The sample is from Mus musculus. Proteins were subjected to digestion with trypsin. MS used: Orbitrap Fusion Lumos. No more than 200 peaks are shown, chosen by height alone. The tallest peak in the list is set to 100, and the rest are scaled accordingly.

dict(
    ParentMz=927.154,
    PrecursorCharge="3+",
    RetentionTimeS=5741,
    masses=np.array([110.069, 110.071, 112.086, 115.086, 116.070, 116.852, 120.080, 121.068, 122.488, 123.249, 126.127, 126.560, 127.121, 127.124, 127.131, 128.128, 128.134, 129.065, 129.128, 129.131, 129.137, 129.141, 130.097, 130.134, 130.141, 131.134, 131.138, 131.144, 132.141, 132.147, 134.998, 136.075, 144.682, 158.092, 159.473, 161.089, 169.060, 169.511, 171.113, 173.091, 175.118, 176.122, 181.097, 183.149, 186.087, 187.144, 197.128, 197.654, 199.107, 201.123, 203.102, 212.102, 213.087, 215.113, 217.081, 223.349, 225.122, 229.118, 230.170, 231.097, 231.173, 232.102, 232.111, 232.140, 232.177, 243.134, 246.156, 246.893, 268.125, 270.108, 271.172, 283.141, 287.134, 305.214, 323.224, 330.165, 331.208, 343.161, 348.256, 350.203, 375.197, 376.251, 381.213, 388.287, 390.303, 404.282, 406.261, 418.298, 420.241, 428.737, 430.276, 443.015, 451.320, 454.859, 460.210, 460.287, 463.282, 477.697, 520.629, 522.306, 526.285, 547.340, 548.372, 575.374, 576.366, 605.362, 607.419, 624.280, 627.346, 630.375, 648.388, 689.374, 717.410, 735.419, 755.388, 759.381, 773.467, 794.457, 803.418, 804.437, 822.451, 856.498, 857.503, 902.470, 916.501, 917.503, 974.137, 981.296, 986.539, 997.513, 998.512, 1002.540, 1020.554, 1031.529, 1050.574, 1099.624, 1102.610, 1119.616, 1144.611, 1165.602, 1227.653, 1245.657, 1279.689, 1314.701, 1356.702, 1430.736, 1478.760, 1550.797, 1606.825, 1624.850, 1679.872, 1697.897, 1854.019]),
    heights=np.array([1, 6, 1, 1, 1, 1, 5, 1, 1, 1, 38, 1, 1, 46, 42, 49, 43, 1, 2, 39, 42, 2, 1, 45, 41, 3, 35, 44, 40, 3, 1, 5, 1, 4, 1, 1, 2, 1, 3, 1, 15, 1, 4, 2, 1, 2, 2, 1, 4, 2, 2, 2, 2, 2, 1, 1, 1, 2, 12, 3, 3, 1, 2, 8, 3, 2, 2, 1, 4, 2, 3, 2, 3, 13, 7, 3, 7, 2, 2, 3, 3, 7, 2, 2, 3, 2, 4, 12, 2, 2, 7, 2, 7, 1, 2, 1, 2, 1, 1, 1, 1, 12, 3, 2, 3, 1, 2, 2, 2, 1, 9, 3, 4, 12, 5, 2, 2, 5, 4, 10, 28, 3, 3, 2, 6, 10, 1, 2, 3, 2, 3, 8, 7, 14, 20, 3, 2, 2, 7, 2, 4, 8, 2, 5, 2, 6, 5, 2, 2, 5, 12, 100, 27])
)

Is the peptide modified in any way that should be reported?
Yes. The peptide carries the following: a TMTpro tag on the N-terminus and carbamidomethylation on C18.

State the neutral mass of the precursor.
2778.440 Da [(m/z − 1.00728) × 3].

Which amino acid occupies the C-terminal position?
Arginine, i.e. R.

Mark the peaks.
175.118 = y1 +R, 232.140 = y2 +G, 331.208 = y3 +V, 430.276 = y4 +V, 689.374 = y6 +C(cam)V, 803.418 = y7 +N, 916.501 = y8 +L, 1031.529 = y9 +D, 1144.611 = y10 +L, 1245.657 = y11 +T, 1430.736 = y13 +GQ, 418.298 = b1 +(tmtpro)-I, 547.340 = b2 +E, 648.388 = b3 +T, 735.419 = b4 +S, 822.451 = b5 +S, 1020.554 = b7 +PT, 1119.616 = b8 +V, 158.092 = y1-NH3, 215.113 = y2-NH3, 1227.653 = y11-H2O, 1356.702 = y12-NH3, 630.375 = b3-H2O, 717.410 = b4-H2O, 804.437 = b5-H2O, 1002.540 = b7-H2O, 390.303 = a1, 794.457 = a5, 287.134 = int(GQT), 330.165 = int(VTE), 343.161 = int(DLN), 112.086 = imm(R-NH3), 305.214 = intact tag, 126.127 = tag reporter, 127.121 = tag reporter, 127.124 = tag reporter, 127.131 = tag reporter, 128.128 = tag reporter, 128.134 = tag reporter, 129.128 = tag reporter, 129.131 = tag reporter, 129.137 = tag reporter, 129.141 = tag reporter, 130.134 = tag reporter, 130.141 = tag reporter, 131.134 = tag reporter, 131.138 = tag reporter, 131.144 = tag reporter, 132.141 = tag reporter, 132.147 = tag reporter, 176.122 = y1 iso1

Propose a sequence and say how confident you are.
(tmtpro)-IETSSPTVTEGQTLDLNC(cam)VVVGR (99%)

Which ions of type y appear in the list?
y1, y2, y3, y4, y6, y7, y8, y9, y10, y11 and y13.